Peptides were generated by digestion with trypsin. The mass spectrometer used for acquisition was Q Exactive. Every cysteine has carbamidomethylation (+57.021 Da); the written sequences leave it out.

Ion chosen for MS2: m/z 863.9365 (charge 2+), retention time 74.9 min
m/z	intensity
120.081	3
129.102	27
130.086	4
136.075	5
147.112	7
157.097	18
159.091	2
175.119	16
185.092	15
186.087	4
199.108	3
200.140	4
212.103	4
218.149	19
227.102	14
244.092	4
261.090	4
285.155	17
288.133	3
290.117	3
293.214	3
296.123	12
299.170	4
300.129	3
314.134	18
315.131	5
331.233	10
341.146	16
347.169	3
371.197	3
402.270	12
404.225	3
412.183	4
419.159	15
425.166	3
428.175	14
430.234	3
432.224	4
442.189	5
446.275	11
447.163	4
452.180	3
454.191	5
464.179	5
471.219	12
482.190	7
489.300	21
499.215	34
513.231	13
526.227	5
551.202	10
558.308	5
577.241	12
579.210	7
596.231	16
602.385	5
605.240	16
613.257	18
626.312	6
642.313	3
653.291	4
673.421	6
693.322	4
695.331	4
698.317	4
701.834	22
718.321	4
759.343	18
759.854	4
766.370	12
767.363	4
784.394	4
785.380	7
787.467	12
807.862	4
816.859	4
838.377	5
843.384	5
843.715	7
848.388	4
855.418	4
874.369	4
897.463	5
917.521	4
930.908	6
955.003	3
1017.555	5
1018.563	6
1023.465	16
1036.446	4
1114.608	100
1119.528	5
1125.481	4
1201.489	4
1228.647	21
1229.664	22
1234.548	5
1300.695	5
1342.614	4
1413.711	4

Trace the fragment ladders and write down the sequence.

The precursor at m/z 863.9365, charge 2+, has a neutral mass of 1725.858 Da.

Stepping through the y ions from the C-terminus, beginning from water plus a proton (19.018):
y1 147.112: +128.094 = K
y2 218.149: +71.037 = A
y3 331.233: +113.084 = L/I
y4 402.270: +71.037 = A
y5 489.300: +87.030 = S
y6 602.385: +113.085 = L/I
y7 673.421: +71.036 = A
y8 787.467: +114.046 = N
y10 1017.555: +230.088 = possibly E + T
y11 1114.608: +97.053 = P
y12 1228.647: +114.039 = N
The gap from the last y ion to the whole peptide (MH+) is 498.22, which corresponds to a gap of unknown composition

b-ion ladder, read starting at the N-terminus, from a single proton (1.007):
b2 185.092: +184.085 = possibly P + S
b3 314.134: +129.042 = E
b4 428.175: +114.041 = N
b5 499.215: +71.040 = A
b6 613.257: +114.042 = N
b(n) 1125.481: +512.224 = a gap of unknown composition

What the steps support is [184.085]ENANP[230.088]NALSALAK; they leave the rest open. Leu and Ile weigh the same, so both are written L.

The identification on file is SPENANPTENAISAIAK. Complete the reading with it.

- SP: calculated 184.085, observed 184.085
- TE: calculated 230.090, observed 230.088
The peptide's calculated mass is 1725.853 Da.

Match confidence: firm, 99%
Annotation:
| m/z | ion |
|---|---|
| 129.102 | y1-H2O |
| 130.086 | y1-NH3 |
| 147.112 | y1 |
| 157.097 | a2 |
| 185.092 | b2 |
| 186.087 | int. NA |
| 199.108 | int. PT |
| 200.140 | y2-H2O |
| 212.103 | int. NP |
| 218.149 | y2 |
| 227.102 | int. PE |
| 244.092 | int. EN |
| 296.123 | b3-H2O |
| 299.170 | int. NAI |
| 300.129 | int. NAN |
| 314.134 | b3 |
| 315.131 | int. ENA |
| 331.233 | y3 |
| 341.146 | int. PEN |
| 402.270 | y4 |
| 412.183 | int. PENA |
| 428.175 | b4 |
| 442.189 | int. NPTE |
| 471.219 | a5 |
| 482.190 | b5-NH3 |
| 489.300 | y5 |
| 499.215 | b5 |
| 513.231 | int. PTENA |
| 526.227 | int. PENAN |
| 596.231 | b6-NH3 |
| 602.385 | y6 |
| 613.257 | b6 |
| 626.312 | int. PTENAI |
| 673.421 | y7 |
| 787.467 | y8 |
| 855.418 | parent-NH3^2 |
| 1017.555 | y10 |
| 1018.563 | y10 13C |
| 1114.608 | y11 |
| 1125.481 | b11 |
| 1228.647 | y12 |